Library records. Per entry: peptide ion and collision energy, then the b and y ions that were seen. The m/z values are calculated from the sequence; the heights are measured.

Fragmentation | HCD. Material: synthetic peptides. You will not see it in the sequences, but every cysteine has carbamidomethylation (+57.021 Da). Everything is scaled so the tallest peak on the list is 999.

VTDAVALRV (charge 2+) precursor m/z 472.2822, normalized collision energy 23
118.0863(20) [y1]
201.1234(380) [b2]
274.1874(50) [y2]
316.1503(120) [b3]
387.1874(210) [b4]
387.2714(80) [y3]
413.7427(50) [b8²⁺]
422.7480(60) [y8²⁺]
458.3085(440) [y4]
486.2558(80) [b5]
557.2930(20) [b6]
557.3770(300) [y5]
628.4141(230) [y6]
743.4410(999) [y7]
826.4781(40) [b8]
844.4887(300) [y8]

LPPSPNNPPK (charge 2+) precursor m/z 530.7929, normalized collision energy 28
211.1441(230) [b2]
341.2183(40) [y3]
395.2289(10) [b4]
425.7245(110) [y8²⁺]
474.2509(999) [y9²⁺]
666.3569(70) [y6]
753.3890(30) [y7]
850.4418(709) [y8]
947.4945(20) [y9]

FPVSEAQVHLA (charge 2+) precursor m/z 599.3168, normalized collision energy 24
203.1390(60) [y2]
245.1284(360) [b2]
340.1979(140) [y3]
344.1969(240) [b3]
431.2289(70) [b4]
439.2664(70) [y4]
477.2562(70) [y9²⁺]
498.2509(839) [b9²⁺]
525.7825(999) [y10²⁺]
554.7929(659) [b10²⁺]
560.2715(70) [b5]
567.3250(60) [y5]
631.3086(40) [b6]
638.3621(160) [y6]
767.4046(120) [y7]
854.4366(549) [y8]
858.4356(110) [b8]
953.5051(390) [y9]
995.4945(50) [b9]
1050.5579(60) [y10]